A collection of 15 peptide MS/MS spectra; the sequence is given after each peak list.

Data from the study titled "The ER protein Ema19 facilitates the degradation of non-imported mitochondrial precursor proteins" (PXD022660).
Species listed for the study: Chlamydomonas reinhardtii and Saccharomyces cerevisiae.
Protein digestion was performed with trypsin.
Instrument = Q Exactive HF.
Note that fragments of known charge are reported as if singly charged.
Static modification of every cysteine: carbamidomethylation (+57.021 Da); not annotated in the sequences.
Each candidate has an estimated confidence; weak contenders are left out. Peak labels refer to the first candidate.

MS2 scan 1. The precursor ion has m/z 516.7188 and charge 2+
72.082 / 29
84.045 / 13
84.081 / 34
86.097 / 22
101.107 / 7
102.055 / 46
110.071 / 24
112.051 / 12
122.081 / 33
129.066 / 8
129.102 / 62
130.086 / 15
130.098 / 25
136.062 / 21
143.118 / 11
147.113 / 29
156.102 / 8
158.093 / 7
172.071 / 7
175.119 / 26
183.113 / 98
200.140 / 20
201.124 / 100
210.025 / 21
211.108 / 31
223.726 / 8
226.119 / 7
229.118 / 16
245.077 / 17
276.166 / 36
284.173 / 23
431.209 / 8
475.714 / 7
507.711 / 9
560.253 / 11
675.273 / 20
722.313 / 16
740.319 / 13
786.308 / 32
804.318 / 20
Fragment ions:
147.113,y1
284.173,y2
431.209,y3
560.253,y4
675.273,y5
804.318,y6
229.118,b2
129.102,y1-H2O
130.086,y1-NH3
740.319,y6-CH4SO
786.308,y6-H2O
211.108,b2-H2O
102.055,a1
201.124,a2
507.711,prec-H2O²⁺
245.077,internal ED
72.082,imm. V
84.045,imm. E-H2O
84.081,imm. K-NH3
101.107,imm. K
110.071,imm. H
Top hit: EVEDEM(ox)HK (prob. 99%)
Error: +0.1 ppm
Explained intensity: 59%
Bond coverage: 6 of 7

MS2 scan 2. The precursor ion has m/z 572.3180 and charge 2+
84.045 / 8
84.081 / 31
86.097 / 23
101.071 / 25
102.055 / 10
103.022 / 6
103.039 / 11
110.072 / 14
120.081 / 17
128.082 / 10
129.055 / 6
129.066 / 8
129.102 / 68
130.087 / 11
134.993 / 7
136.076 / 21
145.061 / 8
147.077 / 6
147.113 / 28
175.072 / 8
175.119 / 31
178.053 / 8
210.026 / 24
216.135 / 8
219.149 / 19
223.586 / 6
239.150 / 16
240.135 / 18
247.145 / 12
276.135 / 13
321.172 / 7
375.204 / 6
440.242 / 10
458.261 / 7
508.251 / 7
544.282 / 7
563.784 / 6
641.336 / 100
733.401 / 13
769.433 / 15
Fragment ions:
175.119,y1
544.282,y5
641.336,y6
321.172,y6²⁺
769.433,y7
247.145,b2
375.204,b3
440.242,y8-H2O²⁺
219.149,a2
84.045,imm. Q-NH3
84.081,imm. K-NH3
101.071,imm. Q
120.081,imm. F
Top hit: VFQKPPQGSR (prob. 98%)
Error: +1.6 ppm
Explained intensity: 44%
Bond coverage: 5 of 9

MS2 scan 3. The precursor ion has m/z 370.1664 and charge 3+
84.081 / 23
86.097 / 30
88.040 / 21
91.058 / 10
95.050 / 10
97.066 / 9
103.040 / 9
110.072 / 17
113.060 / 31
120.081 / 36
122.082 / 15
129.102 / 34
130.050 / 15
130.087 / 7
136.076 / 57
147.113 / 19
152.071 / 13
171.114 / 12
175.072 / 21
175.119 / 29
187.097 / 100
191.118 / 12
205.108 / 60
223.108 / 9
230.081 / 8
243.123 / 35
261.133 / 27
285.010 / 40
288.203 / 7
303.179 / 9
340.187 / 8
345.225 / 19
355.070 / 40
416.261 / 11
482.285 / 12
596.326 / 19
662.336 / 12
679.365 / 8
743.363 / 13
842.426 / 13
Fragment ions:
175.119,y1
288.203,y2
345.225,y3
482.285,y4
596.326,y5
743.363,y6
679.365,y6-CH4SO
842.426,y7-CH4SO
88.040,a1
175.072,a2
86.097,imm. L/I
110.072,imm. H
136.076,imm. Y
Top hit: DSYM(ox)NHGLR (prob. 99%)
Error: +0.6 ppm
Explained intensity: 30%
Bond coverage: 6 of 8

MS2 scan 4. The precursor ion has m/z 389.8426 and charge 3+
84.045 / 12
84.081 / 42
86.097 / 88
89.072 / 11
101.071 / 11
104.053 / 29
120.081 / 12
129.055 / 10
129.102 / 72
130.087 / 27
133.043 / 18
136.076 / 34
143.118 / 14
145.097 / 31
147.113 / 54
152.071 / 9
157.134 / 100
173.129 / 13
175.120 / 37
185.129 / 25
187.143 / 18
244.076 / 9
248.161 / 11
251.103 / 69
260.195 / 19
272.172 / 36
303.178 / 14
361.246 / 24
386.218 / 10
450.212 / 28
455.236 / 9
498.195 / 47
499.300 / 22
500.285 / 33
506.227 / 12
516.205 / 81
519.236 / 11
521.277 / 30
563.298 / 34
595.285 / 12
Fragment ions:
147.113,y1
260.195,y2
361.246,y3
521.277,y4
516.205,b4
129.102,y1-H2O
130.087,y1-NH3
498.195,b4-H2O
84.045,imm. E-H2O
84.081,imm. K-NH3
86.097,imm. L/I
104.053,imm. M
133.043,imm. C(cam)
Top hit: ERDDMCTLK (prob. 99%)
Error: -0.0 ppm
Explained intensity: 46%
Bond coverage: 5 of 8

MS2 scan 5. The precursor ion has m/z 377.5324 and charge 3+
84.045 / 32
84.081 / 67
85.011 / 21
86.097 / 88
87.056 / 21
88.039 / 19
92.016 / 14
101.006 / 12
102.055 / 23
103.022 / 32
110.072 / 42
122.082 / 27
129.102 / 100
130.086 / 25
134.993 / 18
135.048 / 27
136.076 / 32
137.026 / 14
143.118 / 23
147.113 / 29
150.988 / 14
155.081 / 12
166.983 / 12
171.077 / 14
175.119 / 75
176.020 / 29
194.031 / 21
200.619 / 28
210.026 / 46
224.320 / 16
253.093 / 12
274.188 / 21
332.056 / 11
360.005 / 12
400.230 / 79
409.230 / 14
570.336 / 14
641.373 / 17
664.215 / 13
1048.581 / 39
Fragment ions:
175.119,y1
400.230,y3
200.619,y3²⁺
570.336,y5
641.373,y6
87.056,a1
84.045,imm. Q-NH3
86.097,imm. L/I
110.072,imm. H
Top hit: NTHHAGLPQR (prob. 90%)
Error: +1.1 ppm
Explained intensity: 34%
Bond coverage: 4 of 9

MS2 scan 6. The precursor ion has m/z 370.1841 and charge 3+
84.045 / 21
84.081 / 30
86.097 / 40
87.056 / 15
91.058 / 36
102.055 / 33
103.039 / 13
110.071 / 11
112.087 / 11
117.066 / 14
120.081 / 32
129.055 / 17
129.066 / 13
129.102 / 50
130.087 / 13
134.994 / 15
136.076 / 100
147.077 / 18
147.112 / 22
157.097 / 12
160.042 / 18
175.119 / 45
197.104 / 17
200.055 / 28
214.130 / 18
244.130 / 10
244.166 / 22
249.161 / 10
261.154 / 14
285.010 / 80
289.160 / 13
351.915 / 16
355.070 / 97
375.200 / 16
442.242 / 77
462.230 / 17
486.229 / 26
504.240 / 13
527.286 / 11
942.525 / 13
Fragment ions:
147.112,y1
261.154,y2
375.200,y3
504.240,y4
214.130,b2
442.242,b4
129.102,y1-H2O
130.087,y1-NH3
244.130,y2-NH3
486.229,y4-H2O
197.104,b2-NH3
84.045,imm. E-H2O
84.081,imm. K-NH3
86.097,imm. L/I
87.056,imm. N
102.055,imm. E
112.087,imm. R-NH3
136.076,imm. Y
Top hit: GRIDYENNK (prob. 99%)
Error: -0.4 ppm
Explained intensity: 49%
Bond coverage: 6 of 8

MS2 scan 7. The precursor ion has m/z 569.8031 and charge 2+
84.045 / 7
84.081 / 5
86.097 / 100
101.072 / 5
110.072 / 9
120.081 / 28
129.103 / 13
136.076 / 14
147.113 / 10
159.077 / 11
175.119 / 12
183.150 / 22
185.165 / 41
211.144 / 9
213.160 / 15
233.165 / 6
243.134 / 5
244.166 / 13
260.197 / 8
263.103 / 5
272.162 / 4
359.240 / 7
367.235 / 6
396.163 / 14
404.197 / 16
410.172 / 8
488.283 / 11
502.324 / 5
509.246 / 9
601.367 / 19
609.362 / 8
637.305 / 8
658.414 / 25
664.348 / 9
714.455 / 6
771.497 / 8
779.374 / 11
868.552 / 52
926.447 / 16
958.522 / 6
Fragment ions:
147.113,y1
244.166,y2
404.197,y3
664.348,y5
779.374,y6
926.447,y7
213.160,b2
129.103,y1-H2O
185.165,a2
263.103,internal FD
410.172,internal FDF
84.081,imm. K-NH3
86.097,imm. L/I
120.081,imm. F
Top hit: VLFDFICPK (prob. 99%)
Error: +2.1 ppm
Explained intensity: 50%
Bond coverage: 6 of 8

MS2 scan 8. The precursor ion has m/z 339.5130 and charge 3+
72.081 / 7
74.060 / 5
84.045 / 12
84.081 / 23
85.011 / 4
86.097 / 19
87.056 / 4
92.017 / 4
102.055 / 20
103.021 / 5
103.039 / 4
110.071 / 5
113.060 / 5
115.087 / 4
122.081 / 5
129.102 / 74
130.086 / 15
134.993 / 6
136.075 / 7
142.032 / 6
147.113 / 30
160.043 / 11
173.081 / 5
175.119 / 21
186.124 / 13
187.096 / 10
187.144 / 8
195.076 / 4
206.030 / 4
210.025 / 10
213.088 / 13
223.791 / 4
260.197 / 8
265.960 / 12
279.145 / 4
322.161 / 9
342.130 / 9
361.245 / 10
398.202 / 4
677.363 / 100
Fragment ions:
147.113,y1
74.060,y1²⁺
260.197,y2
361.245,y3
186.124,b2
398.202,b4
129.102,y1-H2O
130.086,y1-NH3
84.045,imm. E-H2O
84.081,imm. K-NH3
86.097,imm. L/I
102.055,imm. E
Top hit: GKPDEETLK (prob. 99%)
Error: -1.4 ppm
Explained intensity: 44%
Bond coverage: 5 of 8

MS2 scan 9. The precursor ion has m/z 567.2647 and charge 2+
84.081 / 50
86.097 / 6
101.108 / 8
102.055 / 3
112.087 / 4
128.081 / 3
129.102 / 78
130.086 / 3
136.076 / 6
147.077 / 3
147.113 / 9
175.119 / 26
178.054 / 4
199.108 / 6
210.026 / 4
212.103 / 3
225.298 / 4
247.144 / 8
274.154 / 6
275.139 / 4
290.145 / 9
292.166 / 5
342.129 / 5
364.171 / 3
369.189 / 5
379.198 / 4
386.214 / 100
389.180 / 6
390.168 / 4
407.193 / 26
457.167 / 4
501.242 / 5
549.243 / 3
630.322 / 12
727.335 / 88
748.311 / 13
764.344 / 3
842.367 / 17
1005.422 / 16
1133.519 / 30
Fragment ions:
175.119,y1
386.214,y3
501.242,y4
727.335,y6
364.171,y6²⁺
842.367,y7
1005.422,y8
292.166,b2
407.193,b3
748.311,b6
369.189,y3-NH3
274.154,b2-H2O
275.139,b2-NH3
389.180,b3-H2O
390.168,b3-NH3
101.108,a1
379.198,a3
1133.519,prec
212.103,internal PN
342.129,internal DPE
84.081,imm. K-NH3
102.055,imm. E
112.087,imm. R-NH3
136.076,imm. Y
Top hit: KYDPEDPNR (prob. 99%)
Error: -0.0 ppm
Explained intensity: 73%
Bond coverage: 6 of 8

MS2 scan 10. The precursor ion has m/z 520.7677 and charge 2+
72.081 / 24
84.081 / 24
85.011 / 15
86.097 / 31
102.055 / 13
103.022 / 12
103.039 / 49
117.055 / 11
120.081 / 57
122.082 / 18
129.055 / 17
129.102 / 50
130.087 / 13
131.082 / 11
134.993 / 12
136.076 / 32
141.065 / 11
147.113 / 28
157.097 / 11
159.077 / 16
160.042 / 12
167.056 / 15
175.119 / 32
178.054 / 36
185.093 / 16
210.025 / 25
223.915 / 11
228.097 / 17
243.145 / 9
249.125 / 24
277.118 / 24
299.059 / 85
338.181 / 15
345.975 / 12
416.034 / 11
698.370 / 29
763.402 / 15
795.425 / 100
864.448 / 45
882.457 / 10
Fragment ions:
147.113,y1
698.370,y6
795.425,y7
882.457,y8
159.077,b2
129.102,y1-H2O
130.087,y1-NH3
864.448,y8-H2O
141.065,b2-H2O
228.097,b3-H2O
131.082,a2
84.081,imm. K-NH3
86.097,imm. L/I
136.076,imm. Y
Top hit: ASSPSSLTYK (prob. 90%)
Error: +2.2 ppm
Explained intensity: 42%
Bond coverage: 4 of 9

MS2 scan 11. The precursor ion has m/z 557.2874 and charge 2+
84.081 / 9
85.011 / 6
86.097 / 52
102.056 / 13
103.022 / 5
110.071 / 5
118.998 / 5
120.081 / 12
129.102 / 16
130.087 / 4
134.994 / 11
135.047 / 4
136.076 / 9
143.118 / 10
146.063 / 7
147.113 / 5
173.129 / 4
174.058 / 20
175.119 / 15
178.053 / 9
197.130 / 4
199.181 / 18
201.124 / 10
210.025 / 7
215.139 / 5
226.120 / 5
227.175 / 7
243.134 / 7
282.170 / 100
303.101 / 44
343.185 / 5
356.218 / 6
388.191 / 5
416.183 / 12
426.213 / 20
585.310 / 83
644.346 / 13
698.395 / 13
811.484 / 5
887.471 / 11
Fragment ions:
175.119,y1
585.310,y5
698.395,y6
811.484,y7
174.058,b1
303.101,b2
416.183,b3
146.063,a1
388.191,a3
199.181,internal LL-CO
215.139,internal EL-CO
226.120,internal PQ
227.175,internal LL
243.134,internal EL
356.218,internal ELL
86.097,imm. L/I
102.056,imm. E
Top hit: (ac)-MELLPQGQR (prob. 99%)
Error: -4.1 ppm
Explained intensity: 52%
Bond coverage: 5 of 8

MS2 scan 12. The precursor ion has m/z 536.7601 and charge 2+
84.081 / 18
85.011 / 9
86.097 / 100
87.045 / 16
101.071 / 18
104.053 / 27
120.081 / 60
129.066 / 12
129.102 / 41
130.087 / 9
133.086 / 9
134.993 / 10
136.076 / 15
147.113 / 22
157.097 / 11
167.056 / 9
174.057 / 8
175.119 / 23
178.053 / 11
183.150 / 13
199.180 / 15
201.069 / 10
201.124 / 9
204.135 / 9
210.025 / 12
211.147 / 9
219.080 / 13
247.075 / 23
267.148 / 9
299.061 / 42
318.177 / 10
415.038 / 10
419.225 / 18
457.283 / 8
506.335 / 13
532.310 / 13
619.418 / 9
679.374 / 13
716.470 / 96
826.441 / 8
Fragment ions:
147.113,y1
204.135,y2
318.177,y3
419.225,y4
532.310,y5
679.374,y6
826.441,y7
247.075,b2
129.102,y1-H2O
130.087,y1-NH3
219.080,a2
84.081,imm. K-NH3
86.097,imm. L/I
104.053,imm. M
120.081,imm. F
Top hit: MDFFLTNGK (prob. 99%)
Error: -0.3 ppm
Explained intensity: 48%
Bond coverage: 7 of 8

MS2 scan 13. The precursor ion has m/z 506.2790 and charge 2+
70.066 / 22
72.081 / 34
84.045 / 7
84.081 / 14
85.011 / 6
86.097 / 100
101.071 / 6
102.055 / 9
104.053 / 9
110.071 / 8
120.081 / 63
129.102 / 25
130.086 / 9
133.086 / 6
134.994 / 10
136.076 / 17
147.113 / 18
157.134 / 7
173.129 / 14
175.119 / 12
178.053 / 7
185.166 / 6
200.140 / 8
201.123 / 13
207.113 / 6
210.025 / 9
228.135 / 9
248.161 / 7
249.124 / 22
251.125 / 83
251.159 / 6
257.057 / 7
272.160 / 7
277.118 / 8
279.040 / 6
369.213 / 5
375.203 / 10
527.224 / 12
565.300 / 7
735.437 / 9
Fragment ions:
147.113,y1
248.161,y2
735.437,y6
277.118,b2
129.102,y1-H2O
130.086,y1-NH3
249.124,a2
375.203,internal LNF
84.045,imm. E-H2O
84.081,imm. K-NH3
86.097,imm. L/I
102.055,imm. E
120.081,imm. F
Top hit: FELNFITK (prob. 90%)
Error: -0.2 ppm
Explained intensity: 47%
Bond coverage: 3 of 7

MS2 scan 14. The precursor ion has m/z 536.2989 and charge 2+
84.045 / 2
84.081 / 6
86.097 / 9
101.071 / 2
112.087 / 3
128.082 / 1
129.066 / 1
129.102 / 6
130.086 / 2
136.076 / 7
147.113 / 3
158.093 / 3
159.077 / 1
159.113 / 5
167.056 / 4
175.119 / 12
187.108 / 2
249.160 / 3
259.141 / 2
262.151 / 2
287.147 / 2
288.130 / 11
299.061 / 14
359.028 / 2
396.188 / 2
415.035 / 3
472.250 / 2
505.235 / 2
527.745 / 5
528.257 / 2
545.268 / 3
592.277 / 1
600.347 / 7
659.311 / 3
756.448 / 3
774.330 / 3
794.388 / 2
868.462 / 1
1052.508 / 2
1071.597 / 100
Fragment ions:
175.119,y1
600.347,y6
756.448,y7
187.108,b2
472.250,b4
158.093,y1-NH3
868.462,y8-NH3
159.113,a2
1071.597,prec
84.045,imm. E-H2O
86.097,imm. L/I
112.087,imm. R-NH3
Top hit: SVERPIASGR (prob. 90%)
Error: -0.0 ppm
Explained intensity: 61%
Bond coverage: 4 of 9

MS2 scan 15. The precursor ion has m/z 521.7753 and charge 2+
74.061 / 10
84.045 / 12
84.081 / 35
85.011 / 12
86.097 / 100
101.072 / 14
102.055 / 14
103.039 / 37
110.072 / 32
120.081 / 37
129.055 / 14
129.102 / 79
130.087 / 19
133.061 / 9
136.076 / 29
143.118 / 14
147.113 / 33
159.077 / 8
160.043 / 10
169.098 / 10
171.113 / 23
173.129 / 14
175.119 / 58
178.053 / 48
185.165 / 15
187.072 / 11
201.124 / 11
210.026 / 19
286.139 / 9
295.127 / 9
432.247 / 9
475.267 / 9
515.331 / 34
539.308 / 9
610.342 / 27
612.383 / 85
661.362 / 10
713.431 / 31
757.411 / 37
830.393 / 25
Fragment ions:
175.119,y1
539.308,y4
610.342,y5
757.411,y6
187.072,b2
286.139,b3
159.077,a2
84.045,imm. Q-NH3
101.072,imm. Q
110.072,imm. H
120.081,imm. F
Top hit: ADVFAQHVR (prob. 99%)
Error: +0.5 ppm
Explained intensity: 25%
Bond coverage: 5 of 8